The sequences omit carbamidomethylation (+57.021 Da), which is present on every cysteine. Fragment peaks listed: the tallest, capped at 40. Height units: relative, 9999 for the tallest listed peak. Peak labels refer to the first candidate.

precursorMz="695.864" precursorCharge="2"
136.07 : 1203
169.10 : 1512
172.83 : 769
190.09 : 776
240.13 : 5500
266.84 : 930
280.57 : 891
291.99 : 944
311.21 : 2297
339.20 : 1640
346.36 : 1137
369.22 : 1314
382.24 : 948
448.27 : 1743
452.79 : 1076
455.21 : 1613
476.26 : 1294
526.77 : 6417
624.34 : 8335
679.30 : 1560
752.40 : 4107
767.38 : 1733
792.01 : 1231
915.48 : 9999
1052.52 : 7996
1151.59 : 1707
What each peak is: imm(Y) at 136.07 | b2 at 169.10 | b3 at 240.13 | a4 at 311.21 | b4 at 339.20 | y3 at 369.22 | a5 at 448.27 | b5 at 476.26 | y9++ at 526.77 | y6 at 624.34 | y7 at 752.40 | b7 at 767.38 | y8 at 915.48 | y9 at 1052.52 | y10 at 1151.59
Interpretation: PAAVHYQPASPPR, 0.99
PTMs: none
Chemical formula: C63H95N19O17
Explained intensity: 83%
Cleavages seen: 7 of 12
Protein match: Protein N-terminal glutamine amidohydrolase (NTAQ1, Q96HA8)
Organism: Homo sapiens
Neutral mass: 1389.713 Da

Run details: The sample derives from Homo sapiens. Dissociation method: HCD.